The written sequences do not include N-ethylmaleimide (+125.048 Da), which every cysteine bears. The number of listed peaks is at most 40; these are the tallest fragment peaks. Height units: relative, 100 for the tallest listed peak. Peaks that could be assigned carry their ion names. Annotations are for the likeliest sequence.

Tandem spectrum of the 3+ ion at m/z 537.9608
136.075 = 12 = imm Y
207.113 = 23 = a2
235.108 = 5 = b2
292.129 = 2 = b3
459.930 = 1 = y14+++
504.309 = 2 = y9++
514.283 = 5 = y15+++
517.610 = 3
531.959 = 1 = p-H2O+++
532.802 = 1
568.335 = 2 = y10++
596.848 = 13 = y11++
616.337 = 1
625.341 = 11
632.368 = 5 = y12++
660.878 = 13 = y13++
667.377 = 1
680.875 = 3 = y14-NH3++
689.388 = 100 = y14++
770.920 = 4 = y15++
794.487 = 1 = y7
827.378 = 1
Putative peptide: AYGGAGQGRPVTPPRK
P(correct): 99%
Modified residues: none
Molecular formula: C70H114N24O20
Calculated monoisotopic mass: 1610.8641 Da
Precursor mass error: -2.2 ppm
Termini: one end was not made by the enzyme

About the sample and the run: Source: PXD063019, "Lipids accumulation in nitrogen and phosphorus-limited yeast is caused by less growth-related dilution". Species in the dataset: Yarrowia lipolytica and Rhodotorula toruloides. Experimental condition: strain: IFO0880; material: cells; method: label-free data-dependent acquisition, Orbitrap Fusion Lumos. For digestion, trypsin was used. Fragmentation = HCD.